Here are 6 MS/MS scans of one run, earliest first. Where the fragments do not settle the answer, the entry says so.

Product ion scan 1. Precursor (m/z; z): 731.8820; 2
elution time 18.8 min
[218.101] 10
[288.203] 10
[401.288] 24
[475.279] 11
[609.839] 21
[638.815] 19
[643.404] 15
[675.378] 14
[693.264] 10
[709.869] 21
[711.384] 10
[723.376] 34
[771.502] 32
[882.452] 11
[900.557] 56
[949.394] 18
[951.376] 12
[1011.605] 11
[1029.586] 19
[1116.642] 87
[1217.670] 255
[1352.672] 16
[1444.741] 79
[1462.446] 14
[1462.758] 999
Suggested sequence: (cam)-GMTSEEKEILIR - 50%; alternatively GM(cam)TSEEKEILIR - 20%; alternatively anything else - 30%
Too few site-determining ions to place the modification firmly.
Precursor neutral mass: 1461.749 Da
Fragment matches (first sequence): y2+ = 288.203; y3+ = 401.288; y5+ = 643.404; y6+ = 771.502; y7+ = 900.557; y8+ = 1029.586; y9+ = 1116.642; y10+ = 1217.670; b8+ = 949.394; parent-NH3++ = 723.376; parent+ = 1462.758

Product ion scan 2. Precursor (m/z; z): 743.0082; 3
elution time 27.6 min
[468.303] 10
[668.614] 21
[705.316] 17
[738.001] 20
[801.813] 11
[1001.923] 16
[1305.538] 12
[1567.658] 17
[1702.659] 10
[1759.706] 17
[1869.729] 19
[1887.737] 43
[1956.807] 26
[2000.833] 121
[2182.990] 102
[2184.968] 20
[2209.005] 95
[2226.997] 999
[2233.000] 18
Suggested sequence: not identified
Precursor neutral mass: 2226.003 Da

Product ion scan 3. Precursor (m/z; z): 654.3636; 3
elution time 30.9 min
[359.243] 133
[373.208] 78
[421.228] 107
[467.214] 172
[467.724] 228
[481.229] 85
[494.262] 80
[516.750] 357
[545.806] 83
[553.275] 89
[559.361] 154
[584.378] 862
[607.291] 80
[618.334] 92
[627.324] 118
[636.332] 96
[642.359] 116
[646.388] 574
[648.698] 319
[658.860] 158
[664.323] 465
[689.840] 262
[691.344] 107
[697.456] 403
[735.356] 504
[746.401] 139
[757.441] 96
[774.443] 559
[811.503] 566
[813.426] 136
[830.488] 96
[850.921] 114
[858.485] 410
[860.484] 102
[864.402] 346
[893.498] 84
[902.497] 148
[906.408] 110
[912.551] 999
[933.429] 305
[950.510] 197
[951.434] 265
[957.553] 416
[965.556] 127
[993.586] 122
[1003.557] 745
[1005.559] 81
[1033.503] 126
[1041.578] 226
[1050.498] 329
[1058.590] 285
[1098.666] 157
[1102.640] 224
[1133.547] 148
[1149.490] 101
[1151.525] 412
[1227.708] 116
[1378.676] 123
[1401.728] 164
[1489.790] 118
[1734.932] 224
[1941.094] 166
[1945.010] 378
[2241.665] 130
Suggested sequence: FRELAQLVTQQSSLIAR as its M+1 isotope - 80%; alternatively FR(cit)ELAQLVTQQSSLIAR - 5%; alternatively anything else - 15%
The extra dalton could be deamidation or an isotope peak.
Species: Homo sapiens
Precursor neutral mass: 1960.069 Da (M+1 peak)
Fragment matches (first sequence): y3+ = 359.243; y5+ = 559.361; y6+ = 646.388; y7+ = 774.443; y8+ = 902.497; y9+ = 1003.557; y10+ = 1102.640; b6++ = 373.208; b7+ = 858.485; b8+ = 957.553; b9+ = 1058.590; b12+ = 1401.728; b16++ = 893.498; b7-NH3++ = 421.228; b9-NH3+ = 1041.578; a7+ = 830.488

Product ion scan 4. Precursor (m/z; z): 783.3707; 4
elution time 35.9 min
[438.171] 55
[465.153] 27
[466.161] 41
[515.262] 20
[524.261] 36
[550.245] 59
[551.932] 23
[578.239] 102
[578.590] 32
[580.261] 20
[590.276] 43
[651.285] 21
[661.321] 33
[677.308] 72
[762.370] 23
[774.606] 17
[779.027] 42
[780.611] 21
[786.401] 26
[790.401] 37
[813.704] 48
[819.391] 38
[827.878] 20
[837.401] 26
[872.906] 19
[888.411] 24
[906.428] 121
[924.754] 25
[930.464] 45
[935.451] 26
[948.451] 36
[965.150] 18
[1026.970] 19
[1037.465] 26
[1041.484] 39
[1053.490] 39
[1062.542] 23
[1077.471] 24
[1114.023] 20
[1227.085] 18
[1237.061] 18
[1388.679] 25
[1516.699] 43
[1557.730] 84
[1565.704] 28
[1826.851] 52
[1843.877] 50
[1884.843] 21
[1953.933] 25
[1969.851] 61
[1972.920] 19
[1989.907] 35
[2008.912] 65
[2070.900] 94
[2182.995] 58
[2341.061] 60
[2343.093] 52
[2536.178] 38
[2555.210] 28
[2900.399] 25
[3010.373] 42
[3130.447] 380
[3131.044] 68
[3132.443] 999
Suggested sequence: C(cam)SPHLVLS(-h2o)ALTSDNHGATYAFSGTHYWR - 15%; alternatively C(cam)SPHLVLSALT(-h2o)SDNHGATYAFSGTHYWR - 15%; alternatively anything else - 70%
Too few site-determining ions to place the modification firmly.
Precursor neutral mass: 3129.454 Da
Fragment matches (first sequence): y3+ = 524.261; y4+ = 661.321; y5+ = 762.370; y6+ = 819.391; y7+ = 906.428; y8+ = 1053.490; y13+ = 1516.699; y17+ = 1969.851; y18+ = 2070.900; y23+ = 2536.178; b18+ = 1843.877; y7-H2O+ = 888.411; b16-NH3++ = 827.878; b18-NH3+ = 1826.851; b19-NH3+ = 1989.907; parent+ = 3130.447

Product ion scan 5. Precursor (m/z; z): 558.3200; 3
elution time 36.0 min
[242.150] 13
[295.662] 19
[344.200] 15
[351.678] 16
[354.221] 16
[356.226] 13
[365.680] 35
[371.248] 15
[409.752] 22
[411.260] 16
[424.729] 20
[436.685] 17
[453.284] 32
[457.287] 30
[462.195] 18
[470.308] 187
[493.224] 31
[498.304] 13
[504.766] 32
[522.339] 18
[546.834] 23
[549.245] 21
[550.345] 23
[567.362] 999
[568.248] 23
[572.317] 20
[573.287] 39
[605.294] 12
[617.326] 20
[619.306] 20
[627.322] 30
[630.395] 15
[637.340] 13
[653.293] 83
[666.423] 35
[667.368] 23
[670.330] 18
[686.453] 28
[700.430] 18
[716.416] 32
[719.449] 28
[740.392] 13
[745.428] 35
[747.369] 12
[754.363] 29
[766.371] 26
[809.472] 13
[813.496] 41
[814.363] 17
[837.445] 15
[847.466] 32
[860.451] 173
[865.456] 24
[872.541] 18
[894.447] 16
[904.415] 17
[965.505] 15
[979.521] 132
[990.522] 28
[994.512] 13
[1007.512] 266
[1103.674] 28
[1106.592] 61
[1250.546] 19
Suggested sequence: LQLKDFDFVPPVVR - 90%
Species: Homo sapiens
Precursor neutral mass: 1671.938 Da
Fragment matches: y4+ = 470.308; y5+ = 567.362; y6+ = 666.423; y7+ = 813.496; y12++ = 716.416; b2+ = 242.150; b6+ = 745.428; b7+ = 860.451; b8+ = 1007.512; b9+ = 1106.592; y3-NH3+ = 356.226; y4-NH3+ = 453.284; y5-NH3+ = 550.345; a8+ = 979.521

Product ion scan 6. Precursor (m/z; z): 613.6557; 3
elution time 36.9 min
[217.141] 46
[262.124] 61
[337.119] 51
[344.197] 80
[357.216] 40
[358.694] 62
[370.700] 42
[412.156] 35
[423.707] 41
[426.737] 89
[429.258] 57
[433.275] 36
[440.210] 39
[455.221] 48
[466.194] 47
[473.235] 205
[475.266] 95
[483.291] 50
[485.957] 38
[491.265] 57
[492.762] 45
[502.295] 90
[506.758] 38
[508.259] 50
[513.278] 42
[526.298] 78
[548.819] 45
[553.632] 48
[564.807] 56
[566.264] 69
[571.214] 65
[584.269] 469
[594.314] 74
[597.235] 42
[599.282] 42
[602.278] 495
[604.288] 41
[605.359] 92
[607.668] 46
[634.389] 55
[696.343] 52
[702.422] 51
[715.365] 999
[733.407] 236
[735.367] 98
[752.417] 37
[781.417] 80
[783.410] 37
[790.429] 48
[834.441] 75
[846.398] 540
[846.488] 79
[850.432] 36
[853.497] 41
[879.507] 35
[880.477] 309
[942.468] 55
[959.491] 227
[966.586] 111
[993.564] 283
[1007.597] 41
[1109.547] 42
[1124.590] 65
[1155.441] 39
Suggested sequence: FNKPFVFLMIEQN(-nh3)TK - 20%; alternatively FNKPFVFLMIEQ(-nh3)NTK - 20%; alternatively anything else - 60%
Too few site-determining ions to place the modification firmly.
Precursor neutral mass: 1837.945 Da
Fragment matches (first sequence): y4+ = 473.235; y5+ = 602.278; y6+ = 715.365; y7+ = 846.398; y7++ = 423.707; y8+ = 959.491; b6+ = 733.407; b7+ = 880.477; b8+ = 993.564; b9+ = 1124.590; y4-H2O+ = 455.221; y5-H2O+ = 584.269; y8-NH3+ = 942.468; y10-H2O++ = 594.314; b6-NH3++ = 358.694; internal-PFV = 344.197; internal-PFVF = 491.265

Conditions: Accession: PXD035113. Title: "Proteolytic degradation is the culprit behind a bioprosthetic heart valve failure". Source species: Homo sapiens. Digestion was done with trypsin. Data were collected on maXis.